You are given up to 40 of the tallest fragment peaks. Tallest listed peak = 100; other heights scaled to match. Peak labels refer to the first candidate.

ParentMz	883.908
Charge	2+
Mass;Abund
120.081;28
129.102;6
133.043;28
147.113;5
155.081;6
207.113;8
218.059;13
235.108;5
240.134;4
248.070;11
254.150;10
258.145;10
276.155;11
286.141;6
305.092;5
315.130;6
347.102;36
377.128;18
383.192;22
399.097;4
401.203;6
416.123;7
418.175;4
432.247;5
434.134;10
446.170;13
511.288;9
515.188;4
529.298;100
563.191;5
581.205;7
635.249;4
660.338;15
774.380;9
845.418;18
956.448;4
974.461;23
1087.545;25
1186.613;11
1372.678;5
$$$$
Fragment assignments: 147.113 -> y1 +K, 276.155 -> y2 +E, 432.247 -> y4 +GV, 529.298 -> y5 +P, 660.338 -> y6 +M, 774.380 -> y7 +N, 845.418 -> y8 +A, 974.461 -> y9 +E, 1087.545 -> y10 +I, 1186.613 -> y11 +V, 1372.678 -> y13 +GE, 235.108 -> b2 +FS, 581.205 -> b5 +C(cam)GE, 129.102 -> y1-H2O, 258.145 -> y2-H2O, 511.288 -> y5-H2O, 956.448 -> y9-H2O, 377.128 -> b3-H2O, 563.191 -> b5-H2O, 207.113 -> a2, 155.081 -> internal-PG, 218.059 -> internal-C(cam)G, 248.070 -> internal-SC(cam), 254.150 -> internal-PGV, 286.141 -> internal-GEV, 305.092 -> internal-SC(cam)G, 315.130 -> internal-EAN, 347.102 -> internal-C(cam)GE, 383.192 -> internal-PGVE, 434.134 -> internal-SC(cam)GE, 446.170 -> internal-C(cam)GEV, 120.081 -> F immonium, 133.043 -> C(cam) immonium
Proposed sequence: FSC(cam)GEVIEANMPGVEK
Reliability: 99%
Modified residues: carbamidomethylation on C3; Theoretical neutral mass: 1765.8015 Da; Intensity explained: 93%; Bonds covered: 12 of 15; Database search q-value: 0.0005; Precursor neutral mass: 1765.801 Da; Stretches of unproven order: F1-S2, G4-E5, G13-V14

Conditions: The study's record names Spodoptera frugiperda and Trichoplusia ni. Enzyme used for proteolysis: trypsin. Fragment peaks have been charge-reduced to 1+ wherever their charge could be determined.